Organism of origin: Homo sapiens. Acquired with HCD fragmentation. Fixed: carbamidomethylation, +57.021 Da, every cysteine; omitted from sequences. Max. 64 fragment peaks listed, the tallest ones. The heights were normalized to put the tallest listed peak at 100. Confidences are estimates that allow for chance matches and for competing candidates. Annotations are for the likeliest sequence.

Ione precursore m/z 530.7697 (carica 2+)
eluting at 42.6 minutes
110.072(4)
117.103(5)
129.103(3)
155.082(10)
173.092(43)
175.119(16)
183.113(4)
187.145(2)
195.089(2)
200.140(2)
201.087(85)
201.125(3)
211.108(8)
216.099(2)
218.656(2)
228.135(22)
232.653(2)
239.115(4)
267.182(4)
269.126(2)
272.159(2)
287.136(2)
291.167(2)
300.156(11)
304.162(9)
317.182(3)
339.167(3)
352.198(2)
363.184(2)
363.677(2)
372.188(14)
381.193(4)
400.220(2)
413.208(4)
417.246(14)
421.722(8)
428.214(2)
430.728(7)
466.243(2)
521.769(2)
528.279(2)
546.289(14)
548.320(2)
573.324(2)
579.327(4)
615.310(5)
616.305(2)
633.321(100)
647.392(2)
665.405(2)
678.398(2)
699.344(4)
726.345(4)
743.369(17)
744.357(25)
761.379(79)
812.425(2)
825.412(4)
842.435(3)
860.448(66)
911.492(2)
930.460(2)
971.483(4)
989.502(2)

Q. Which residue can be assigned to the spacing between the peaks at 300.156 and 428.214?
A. Measured gap 128.058 versus residue mass 128.059: a match to glutamine (Q).

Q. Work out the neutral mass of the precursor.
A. Multiplying (m/z − 1.00728) by 2 gives a neutral mass of 1059.525 Da.

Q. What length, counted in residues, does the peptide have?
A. Peptide length = 9 residues.

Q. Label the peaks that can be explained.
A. 175.119 -> y1, 304.162 -> y2, 417.246 -> y3, 546.289 -> y4, 633.321 -> y5, 761.379 -> y6, 381.193 -> y6²⁺, 860.448 -> y7, 430.728 -> y7²⁺, 201.087 -> b2, 300.156 -> b3, 428.214 -> b4, 287.136 -> y2-NH3, 400.220 -> y3-NH3, 528.279 -> y4-H2O, 615.310 -> y5-H2O, 743.369 -> y6-H2O, 744.357 -> y6-NH3, 372.188 -> y6-H2O²⁺, 842.435 -> y7-H2O, 421.722 -> y7-H2O²⁺, 971.483 -> y8-H2O, 173.092 -> a2, 272.159 -> a3, 200.140 -> int VQ-CO, 216.099 -> int QS, 228.135 -> int VQ

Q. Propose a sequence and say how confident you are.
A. AEVQSEIER [near certain]